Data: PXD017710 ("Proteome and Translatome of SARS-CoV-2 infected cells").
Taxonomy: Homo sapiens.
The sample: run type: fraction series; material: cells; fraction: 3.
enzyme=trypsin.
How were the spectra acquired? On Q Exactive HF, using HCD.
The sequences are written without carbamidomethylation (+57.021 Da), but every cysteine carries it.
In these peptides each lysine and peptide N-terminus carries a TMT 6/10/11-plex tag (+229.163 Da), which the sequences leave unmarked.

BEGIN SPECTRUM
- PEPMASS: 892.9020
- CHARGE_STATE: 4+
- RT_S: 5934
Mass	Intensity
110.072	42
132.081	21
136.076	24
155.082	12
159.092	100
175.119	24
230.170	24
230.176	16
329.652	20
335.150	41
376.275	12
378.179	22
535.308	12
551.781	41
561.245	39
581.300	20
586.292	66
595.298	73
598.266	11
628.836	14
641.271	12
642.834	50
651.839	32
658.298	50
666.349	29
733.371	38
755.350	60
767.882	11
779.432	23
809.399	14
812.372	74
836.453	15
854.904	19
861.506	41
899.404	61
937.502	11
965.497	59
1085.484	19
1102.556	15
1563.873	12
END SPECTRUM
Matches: {"GFTMIGEHSIYCTVNNDEGEWSGPPPECR": "99%"}
PTMs: only the fixed ones | Theoretical neutral mass: 3567.5696 Da | Matched intensity: 87% | Backbone bonds with an ion: 17 of 28 | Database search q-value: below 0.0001 | Protein: Complement decay-accelerating factor (CD55, P08174) | Position in protein: 256-284 | Observed mass: 3567.579 Da
Fragment annotation:
| m/z | ion |
|---|---|
| 175.119 | y(1) |
| 335.150 | y(2) |
| 561.245 | y(4) |
| 658.298 | y(5) |
| 329.652 | y(5) 2+ |
| 755.350 | y(6) |
| 378.179 | y(6) 2+ |
| 812.372 | y(7) |
| 899.404 | y(8) |
| 1085.484 | y(9) |
| 535.308 | b(3) |
| 666.349 | b(4) |
| 779.432 | b(5) |
| 836.453 | b(6) |
| 965.497 | b(7) |
| 1102.556 | b(8) |
| 551.781 | b(8) 2+ |
| 595.298 | b(9) 2+ |
| 651.839 | b(10) 2+ |
| 733.371 | b(11) 2+ |
| 641.271 | y(5)-NH3 |
| 586.292 | b(9)-H2O 2+ |
| 642.834 | b(10)-H2O 2+ |
| 854.904 | b(13)-H2O 2+ |
| 937.502 | a(7) |
| 155.082 | internal-GP |
| 110.072 | imm(H) |
| 136.076 | imm(Y) |
| 159.092 | imm(W) |
| 230.170 | tag ion |